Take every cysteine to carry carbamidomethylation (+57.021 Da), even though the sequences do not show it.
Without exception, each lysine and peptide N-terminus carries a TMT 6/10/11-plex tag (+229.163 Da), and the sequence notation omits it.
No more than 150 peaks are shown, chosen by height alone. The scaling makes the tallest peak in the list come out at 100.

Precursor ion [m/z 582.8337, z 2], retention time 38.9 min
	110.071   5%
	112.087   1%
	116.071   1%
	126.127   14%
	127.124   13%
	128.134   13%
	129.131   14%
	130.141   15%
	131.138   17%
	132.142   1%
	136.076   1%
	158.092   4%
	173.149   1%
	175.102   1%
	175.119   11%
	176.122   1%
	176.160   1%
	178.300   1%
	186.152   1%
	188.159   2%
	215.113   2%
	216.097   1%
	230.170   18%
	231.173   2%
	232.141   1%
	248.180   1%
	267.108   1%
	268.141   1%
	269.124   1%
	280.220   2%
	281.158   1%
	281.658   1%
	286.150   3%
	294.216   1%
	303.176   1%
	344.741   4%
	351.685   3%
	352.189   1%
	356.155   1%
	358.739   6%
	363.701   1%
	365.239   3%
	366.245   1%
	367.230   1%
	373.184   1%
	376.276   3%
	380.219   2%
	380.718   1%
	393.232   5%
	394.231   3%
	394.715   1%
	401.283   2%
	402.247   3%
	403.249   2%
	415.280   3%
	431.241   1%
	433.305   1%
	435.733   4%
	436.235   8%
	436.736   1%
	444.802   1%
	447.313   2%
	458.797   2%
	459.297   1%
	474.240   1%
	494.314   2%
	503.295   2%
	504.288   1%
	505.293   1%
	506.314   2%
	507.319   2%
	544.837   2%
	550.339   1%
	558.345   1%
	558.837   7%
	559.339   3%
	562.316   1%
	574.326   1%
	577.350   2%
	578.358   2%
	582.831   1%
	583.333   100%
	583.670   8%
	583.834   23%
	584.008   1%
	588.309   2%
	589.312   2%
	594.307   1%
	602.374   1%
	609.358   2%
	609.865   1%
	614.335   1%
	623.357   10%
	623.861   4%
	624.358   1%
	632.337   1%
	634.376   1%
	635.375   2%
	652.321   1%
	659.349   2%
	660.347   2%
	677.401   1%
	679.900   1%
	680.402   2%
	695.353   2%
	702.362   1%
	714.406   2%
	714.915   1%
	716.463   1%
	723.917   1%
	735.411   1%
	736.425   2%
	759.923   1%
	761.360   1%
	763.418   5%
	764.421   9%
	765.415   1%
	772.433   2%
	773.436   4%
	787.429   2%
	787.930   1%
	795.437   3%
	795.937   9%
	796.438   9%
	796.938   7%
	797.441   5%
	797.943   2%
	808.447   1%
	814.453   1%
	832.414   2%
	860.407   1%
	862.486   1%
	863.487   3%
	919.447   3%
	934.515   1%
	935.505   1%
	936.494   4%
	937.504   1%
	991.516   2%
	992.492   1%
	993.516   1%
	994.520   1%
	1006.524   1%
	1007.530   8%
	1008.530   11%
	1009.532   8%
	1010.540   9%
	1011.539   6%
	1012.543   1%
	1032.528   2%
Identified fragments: 175.119 (y(1) +R), 232.141 (y(2) +G), 303.176 (y(3) +A), 402.247 (y(4) +V), 588.309 (y(6) +GE), 659.349 (y(7) +A), 772.433 (y(8) +L), 393.232 (b(1) +Y), 506.314 (b(2) +L), 577.350 (b(3) +A), 634.376 (b(4) +G), 763.418 (b(5) +E), 862.486 (b(6) +V), 158.092 (y(1)-NH3), 215.113 (y(2)-NH3), 286.150 (y(3)-NH3), 365.239 (a(1)), 574.326 (parent-NH3²⁺), 582.831 (parent²⁺), 112.087 (immonium R-NH3), 136.076 (immonium Y), 230.170 (whole tag), 126.127 (reporter ion), 127.124 (reporter ion), 128.134 (reporter ion), 129.131 (reporter ion), 130.141 (reporter ion), 131.138 (reporter ion), 132.142 (reporter ion isotope), 176.122 (y(1) isotope), 231.173 (whole tag isotope), 366.245 (a(1) isotope), 403.249 (y(4) isotope), 507.319 (b(2) isotope), 578.358 (b(3) isotope)
Plausible peptides: {"YLAGEVAGR": "very high"}
PTMs: only the fixed ones | Error: +2.3 ppm | Share of listed intensity explained: 30% | Backbone bonds with an ion: 8 of 8 | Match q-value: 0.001 | Protein match: SAC3 domain-containing protein 1 (Sac3d1, A6H687) | Location: 153-161 | Organism: Mus musculus | Observed mass: 1163.653 Da | Residues whose order the peaks leave open: none

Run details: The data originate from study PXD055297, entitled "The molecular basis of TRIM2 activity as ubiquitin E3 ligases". Species listed for the study: Homo sapiens and Mus musculus. Lysis, reduction/alkylation, SP3 trypsin digestion, TMT isobaric labelling, pooling, offline high pH reversed-phase fractionation; nanoLC C18 with DDA on Orbitrap Fusion Lumos, positive mode. Experimental condition: method: TMT isobaric labelling, high pH reversed-phase fractionation, nanoLC-MS/MS DDA; fraction: fraction 10. Proteins were cut into peptides with trypsin. Precursors were fragmented using HCD.